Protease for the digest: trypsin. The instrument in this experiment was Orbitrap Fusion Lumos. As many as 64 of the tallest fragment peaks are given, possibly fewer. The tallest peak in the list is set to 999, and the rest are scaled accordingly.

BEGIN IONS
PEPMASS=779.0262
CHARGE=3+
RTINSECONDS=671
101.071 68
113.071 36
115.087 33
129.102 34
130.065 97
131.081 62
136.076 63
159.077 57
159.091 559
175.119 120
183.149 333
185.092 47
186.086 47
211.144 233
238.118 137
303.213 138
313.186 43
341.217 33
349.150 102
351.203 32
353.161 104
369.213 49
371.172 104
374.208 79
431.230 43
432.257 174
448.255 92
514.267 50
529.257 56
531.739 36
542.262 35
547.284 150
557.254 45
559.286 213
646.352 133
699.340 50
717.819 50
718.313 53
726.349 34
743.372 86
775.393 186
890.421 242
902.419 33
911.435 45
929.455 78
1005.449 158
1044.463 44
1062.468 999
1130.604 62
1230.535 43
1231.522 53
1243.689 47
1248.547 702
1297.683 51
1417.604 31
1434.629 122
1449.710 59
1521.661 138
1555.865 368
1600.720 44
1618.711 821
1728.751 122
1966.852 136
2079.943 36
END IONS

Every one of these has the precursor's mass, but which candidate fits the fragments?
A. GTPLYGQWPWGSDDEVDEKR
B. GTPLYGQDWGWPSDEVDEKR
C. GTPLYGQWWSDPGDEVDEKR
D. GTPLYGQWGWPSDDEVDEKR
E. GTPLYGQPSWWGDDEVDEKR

Choice E (GTPLYGQPSWWGDDEVDEKR). Compare the matched b and y ions: 13 for A, 12 for B, 12 for C, 13 for D and 19 for E.

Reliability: 99%
What each peak is: [(101.071, "Imm-Q"), (131.081, "a(2)"), (136.076, "Imm-Y"), (159.077, "b(2)"), (159.091, "Imm-W"), (175.119, "y(1)"), (183.149, "int(PL-28)"), (185.092, "int(PS)"), (186.086, "int(GQ)"), (211.144, "int(PL)"), (238.118, "b(3)-18"), (303.213, "y(2)"), (341.217, "a(4)"), (349.150, "int(YGQ)"), (351.203, "b(4)-18"), (353.161, "int(PSW-18)"), (369.213, "b(4)"), (371.172, "int(PSW)"), (374.208, "int(PLY)"), (431.230, "int(PLYG)"), (432.257, "y(3)"), (514.267, "b(5)-18"), (531.739, "y(9)^2"), (547.284, "y(4)"), (557.254, "int(PSWW)"), (559.286, "int(PLYGQ)"), (646.352, "y(5)"), (699.340, "b(7)-18"), (717.819, "y(11)^2"), (775.393, "y(6)"), (890.421, "y(7)"), (1005.449, "y(8)"), (1044.463, "y(9)-18"), (1062.468, "y(9)"), (1230.535, "y(10)-18"), (1231.522, "y(10)-17"), (1248.547, "y(10)"), (1417.604, "y(11)-17"), (1434.629, "y(11)"), (1521.661, "y(12)"), (1618.711, "y(13)"), (1728.751, "y(14)-18"), (1966.852, "y(16)"), (2079.943, "y(17)")]